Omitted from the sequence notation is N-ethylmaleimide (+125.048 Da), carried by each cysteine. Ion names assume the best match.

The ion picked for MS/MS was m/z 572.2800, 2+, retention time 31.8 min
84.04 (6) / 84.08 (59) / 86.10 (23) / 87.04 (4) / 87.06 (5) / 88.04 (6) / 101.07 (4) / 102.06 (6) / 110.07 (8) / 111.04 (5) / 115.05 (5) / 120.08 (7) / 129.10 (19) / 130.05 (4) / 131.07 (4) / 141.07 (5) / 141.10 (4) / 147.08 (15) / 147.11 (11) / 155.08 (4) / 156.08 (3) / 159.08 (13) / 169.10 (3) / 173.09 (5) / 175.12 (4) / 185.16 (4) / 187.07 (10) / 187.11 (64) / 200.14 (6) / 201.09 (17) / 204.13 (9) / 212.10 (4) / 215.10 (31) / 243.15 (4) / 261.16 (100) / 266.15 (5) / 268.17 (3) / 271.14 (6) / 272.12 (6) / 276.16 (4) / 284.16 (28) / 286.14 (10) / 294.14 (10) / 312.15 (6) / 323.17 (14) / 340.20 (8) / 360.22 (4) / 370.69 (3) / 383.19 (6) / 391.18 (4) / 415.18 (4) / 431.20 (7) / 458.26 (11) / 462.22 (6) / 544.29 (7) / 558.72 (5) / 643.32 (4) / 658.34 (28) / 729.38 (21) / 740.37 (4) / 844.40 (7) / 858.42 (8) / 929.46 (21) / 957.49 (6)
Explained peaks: 84.04 [Imm-E-H2O], 84.08 [Imm-K-NH3], 88.04 [a1], 102.06 [Imm-E], 129.10 [y1-H2O], 147.11 [y1], 187.11 [a2], 215.10 [b2], 268.17 [APV internal], 272.12 [AEA internal], 276.16 [y2], 286.14 [b3], 383.19 [PVAD internal], 391.18 [y3], 415.18 [b4], 462.22 [y4], 658.34 [y6], 729.38 [y7], 858.42 [y8], 929.46 [y9]
Candidates, best first: {"DVAEAPVADEK": "99%"}
Mods: none | Theoretical neutral mass: 1142.5455 Da | Mass error: -0.1 ppm | Backbone bonds with an ion: 8 of 10 | Protein match: 32 kDa GBP (lec-2, Q20684) | Organism: Caenorhabditis elegans | Measured neutral mass: 1142.545 Da | Peptide ends: one end was not made by the enzyme

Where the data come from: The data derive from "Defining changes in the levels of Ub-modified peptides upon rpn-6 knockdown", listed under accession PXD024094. The sample derives from Caenorhabditis elegans. Sample details: material: whole worms; genotype: wild type; time: day 5 of adulthood; extract: diGly (K-ε-GG) peptide enrichment; treatment: rpn-6 RNAi. Proteins were subjected to digestion with trypsin. For these measurements the instrument was Q Exactive HF and fragmentation was done by HCD.